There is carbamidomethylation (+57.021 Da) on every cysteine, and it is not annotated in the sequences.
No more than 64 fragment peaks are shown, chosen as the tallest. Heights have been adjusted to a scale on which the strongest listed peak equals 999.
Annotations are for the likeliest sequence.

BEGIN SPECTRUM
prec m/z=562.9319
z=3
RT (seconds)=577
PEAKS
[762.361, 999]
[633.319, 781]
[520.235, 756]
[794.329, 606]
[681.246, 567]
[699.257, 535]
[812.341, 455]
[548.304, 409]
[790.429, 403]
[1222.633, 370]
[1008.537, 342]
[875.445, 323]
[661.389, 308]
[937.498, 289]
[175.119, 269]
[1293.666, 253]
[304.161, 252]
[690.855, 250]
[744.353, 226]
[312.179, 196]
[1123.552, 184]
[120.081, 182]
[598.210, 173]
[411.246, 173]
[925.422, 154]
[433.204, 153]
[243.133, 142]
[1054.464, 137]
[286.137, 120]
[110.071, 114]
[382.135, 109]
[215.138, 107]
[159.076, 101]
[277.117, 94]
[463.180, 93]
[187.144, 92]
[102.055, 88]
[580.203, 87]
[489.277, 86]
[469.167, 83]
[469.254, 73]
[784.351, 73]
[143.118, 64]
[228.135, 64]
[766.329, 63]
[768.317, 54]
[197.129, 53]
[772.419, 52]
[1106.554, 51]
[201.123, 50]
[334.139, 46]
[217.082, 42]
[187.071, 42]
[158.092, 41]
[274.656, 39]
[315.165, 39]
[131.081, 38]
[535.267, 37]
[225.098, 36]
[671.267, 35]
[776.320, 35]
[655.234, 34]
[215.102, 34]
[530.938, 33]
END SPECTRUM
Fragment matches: 102.055 immonium E, 110.071 immonium H, 158.092 y1-17, 175.119 y1, 187.144 int. TI-28, 197.129 int. TI-18, 201.123 int. LS, 215.138 int. TI, 217.082 a2, 225.098 int. HS, 243.133 int. IE, 304.161 y2, 382.135 b3, 433.204 y3, 469.167 b4, 520.235 y4, 580.203 b5-18, 598.210 b5, 633.319 y5, 671.267 a6, 681.246 b6-18, 699.257 b6, 744.353 y6-18, 762.361 y6, 784.351 a7, 794.329 b7-18, 812.341 b7, 875.445 y7, 925.422 b8, 1054.464 b9
First choice: DEHSETIIELSEER
Match confidence: confident, 99%
Mods: none | Theoretical neutral mass: 1685.7744 Da | Explained intensity: 62% | Order not shown by the fragments: D1-H3

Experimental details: The digest was prepared with trypsin. Data were collected on Orbitrap Fusion Lumos.